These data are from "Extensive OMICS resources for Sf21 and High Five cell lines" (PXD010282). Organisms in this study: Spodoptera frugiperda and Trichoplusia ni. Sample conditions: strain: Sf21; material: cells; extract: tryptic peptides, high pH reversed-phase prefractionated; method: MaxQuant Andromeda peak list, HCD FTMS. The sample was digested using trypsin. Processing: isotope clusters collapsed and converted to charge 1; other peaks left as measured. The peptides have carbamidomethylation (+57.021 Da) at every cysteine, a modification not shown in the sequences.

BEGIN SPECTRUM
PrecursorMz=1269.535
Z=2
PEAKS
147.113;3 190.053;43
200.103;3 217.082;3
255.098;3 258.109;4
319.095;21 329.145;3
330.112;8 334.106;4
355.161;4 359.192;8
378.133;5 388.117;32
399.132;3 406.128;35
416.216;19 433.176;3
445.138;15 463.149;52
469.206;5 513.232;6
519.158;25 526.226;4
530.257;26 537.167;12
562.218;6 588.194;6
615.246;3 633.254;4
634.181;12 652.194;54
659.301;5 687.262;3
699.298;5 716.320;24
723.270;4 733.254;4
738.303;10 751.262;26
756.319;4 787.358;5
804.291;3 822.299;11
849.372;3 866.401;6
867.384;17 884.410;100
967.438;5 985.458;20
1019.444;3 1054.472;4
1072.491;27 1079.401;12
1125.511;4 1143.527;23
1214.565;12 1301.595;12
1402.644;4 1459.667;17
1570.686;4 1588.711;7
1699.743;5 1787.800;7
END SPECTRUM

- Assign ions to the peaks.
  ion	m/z
y1	147.113
b1	190.053
int AQ	200.103
int ES	217.082
b2-CH4SO	255.098
int QE	258.109
b2	319.095
int AQE	329.145
int SMD	334.106
int PAGE	355.161
y3	359.192
a3	378.133
b3-H2O	388.117
b3	406.128
y4	416.216
int SMDV	433.176
int ESMD	463.149
int PAGEN	469.206
y5-NH3	513.232
b4-H2O	519.158
int PAGENG	526.226
y5	530.257
b4	537.167
b5-CH4SO	588.194
b5-H2O	634.181
b5	652.194
y6	659.301
b6-CH4SO	687.262
y7-NH3	699.298
y7	716.320
a6	723.270
b6-H2O	733.254
b6	751.262
y8	787.358
b7-H2O	804.291
b7	822.299
y9-H2O	866.401
y9-NH3	867.384
y9	884.410
y10-H2O	967.438
y10	985.458
y11-H2O	1054.472
y11	1072.491
b9	1079.401
y12-H2O	1125.511
y12	1143.527
y13	1214.565
y14	1301.595
y15	1402.644
y16	1459.667
y17-H2O	1570.686
y17	1588.711
y18-NH3	1699.743
y19	1787.800

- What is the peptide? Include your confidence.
  [Acetyl]-M[Oxidation]ESMDVAQEGTSAASTPAGENGPDK (99%)